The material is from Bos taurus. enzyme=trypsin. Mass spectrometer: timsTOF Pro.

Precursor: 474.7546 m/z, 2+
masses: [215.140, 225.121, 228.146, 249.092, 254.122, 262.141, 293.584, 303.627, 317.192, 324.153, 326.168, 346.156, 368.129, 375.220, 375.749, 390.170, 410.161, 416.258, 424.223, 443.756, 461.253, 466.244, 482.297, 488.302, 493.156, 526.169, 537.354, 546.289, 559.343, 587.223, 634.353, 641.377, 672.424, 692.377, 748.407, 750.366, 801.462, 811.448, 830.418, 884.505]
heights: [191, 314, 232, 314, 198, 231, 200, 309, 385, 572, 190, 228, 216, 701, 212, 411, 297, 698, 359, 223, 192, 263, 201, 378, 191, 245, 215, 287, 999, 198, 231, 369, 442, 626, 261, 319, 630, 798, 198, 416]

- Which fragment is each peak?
  262.141 is y2 | 375.220 is y3 | 488.302 is y4 | 559.343 is y5 | 672.424 is y6 | 801.462 is y7 | 390.170 is b3 | 326.168 is b3-CH4SO | 249.092 is a2 | 466.244 is precursor-NH3^2

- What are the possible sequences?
  M[Oxidation]ELAILDK (confidence 99%)

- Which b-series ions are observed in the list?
  b3.

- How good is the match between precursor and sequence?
  Error -5.4 ppm vs. calculated m/z 474.7572.